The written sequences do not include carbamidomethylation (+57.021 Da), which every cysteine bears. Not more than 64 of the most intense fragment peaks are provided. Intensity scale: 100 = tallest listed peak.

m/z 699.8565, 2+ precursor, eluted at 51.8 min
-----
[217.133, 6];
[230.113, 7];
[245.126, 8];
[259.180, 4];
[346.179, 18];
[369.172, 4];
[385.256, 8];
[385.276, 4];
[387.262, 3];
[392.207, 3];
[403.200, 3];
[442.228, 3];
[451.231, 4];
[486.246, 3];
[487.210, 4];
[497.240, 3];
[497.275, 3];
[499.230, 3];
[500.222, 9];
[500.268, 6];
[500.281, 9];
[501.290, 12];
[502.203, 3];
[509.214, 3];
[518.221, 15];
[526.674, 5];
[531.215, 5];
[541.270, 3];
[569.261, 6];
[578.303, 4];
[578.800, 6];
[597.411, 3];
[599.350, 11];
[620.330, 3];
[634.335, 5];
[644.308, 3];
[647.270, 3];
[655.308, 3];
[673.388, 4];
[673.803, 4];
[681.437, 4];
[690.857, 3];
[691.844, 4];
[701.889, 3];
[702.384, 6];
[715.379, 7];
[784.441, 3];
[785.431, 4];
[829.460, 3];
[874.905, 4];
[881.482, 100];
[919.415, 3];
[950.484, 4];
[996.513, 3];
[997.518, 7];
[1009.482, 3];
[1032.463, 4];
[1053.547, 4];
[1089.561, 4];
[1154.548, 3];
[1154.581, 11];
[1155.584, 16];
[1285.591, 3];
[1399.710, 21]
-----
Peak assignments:
881.482  y8
346.179  b3
518.221  b5
599.350  y5
1154.581  y11
500.281  y4
500.222  b5-H2O
385.256  y3
217.133  a2
634.335  y12++
690.857  parent-H2O++
996.513  y9
403.200  b4
Peptide: MITGDPGQVDLPR - confident
Calculated mass: 1397.6973 Da
Mass error: +0.8 ppm
Explained intensity: 45%
Backbone bonds with an ion: 8 of 12
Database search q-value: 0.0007

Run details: This sample is of Flavobacterium johnsoniae origin. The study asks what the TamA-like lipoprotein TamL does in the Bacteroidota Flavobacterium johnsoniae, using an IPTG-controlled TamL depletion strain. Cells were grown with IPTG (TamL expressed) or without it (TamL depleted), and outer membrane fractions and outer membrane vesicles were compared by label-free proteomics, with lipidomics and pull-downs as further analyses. Sample conditions: medium: CYE medium. Protease: trypsin. Data acquired on timsTOF Pro.